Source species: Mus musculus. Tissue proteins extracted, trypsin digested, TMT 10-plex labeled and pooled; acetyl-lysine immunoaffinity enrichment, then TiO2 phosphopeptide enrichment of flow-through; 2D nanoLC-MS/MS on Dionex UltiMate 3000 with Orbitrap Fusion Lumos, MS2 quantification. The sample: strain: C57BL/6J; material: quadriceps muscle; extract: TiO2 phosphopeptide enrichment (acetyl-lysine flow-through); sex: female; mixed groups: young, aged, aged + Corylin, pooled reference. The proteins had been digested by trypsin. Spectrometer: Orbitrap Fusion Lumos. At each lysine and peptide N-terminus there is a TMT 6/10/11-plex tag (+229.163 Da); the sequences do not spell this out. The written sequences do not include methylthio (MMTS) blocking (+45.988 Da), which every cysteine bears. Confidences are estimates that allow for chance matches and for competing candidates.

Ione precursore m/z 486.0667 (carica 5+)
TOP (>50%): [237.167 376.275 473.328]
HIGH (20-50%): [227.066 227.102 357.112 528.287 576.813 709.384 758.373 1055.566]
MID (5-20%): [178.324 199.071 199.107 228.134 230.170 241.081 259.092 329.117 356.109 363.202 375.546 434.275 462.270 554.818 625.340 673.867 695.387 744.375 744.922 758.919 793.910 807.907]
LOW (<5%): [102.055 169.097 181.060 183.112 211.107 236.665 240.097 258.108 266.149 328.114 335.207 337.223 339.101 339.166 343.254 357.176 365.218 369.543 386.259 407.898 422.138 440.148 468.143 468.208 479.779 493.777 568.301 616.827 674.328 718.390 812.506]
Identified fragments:
m/z 102.06: imm E
m/z 169.10: int(PA)
m/z 199.11: int(PE-CO)
m/z 227.10: int(PE)
m/z 230.17: cleaved tag
m/z 237.17: y2++
m/z 241.08: int(EE-H2O)
m/z 259.09: int(EE)
m/z 266.15: int(PPA)
m/z 343.25: b1
m/z 363.20: int(PPPA)
m/z 365.22: int(PPAV)
m/z 376.28: y1
m/z 462.27: int(PPPAV)
m/z 473.33: y2
m/z 493.78: b6++
m/z 528.29: b7-H3PO4++
m/z 576.81: b8-H3PO4++
m/z 625.34: b9-H3PO4++
m/z 673.87: b10-H3PO4++
m/z 674.33: b9++
m/z 709.38: b11-H3PO4++
m/z 758.37: b11++
m/z 758.92: b12-H3PO4++
m/z 807.91: b12++
m/z 812.51: y5
m/z 1055.57: b7-H3PO4
Assignment: ITQREES[Phospho]PPPAVPEIPK (prob. 98%)
Precursor error: -2.2 ppm | Intensity explained: 67% | Protein's organism: Mus musculus | Measured neutral mass: 2425.297 Da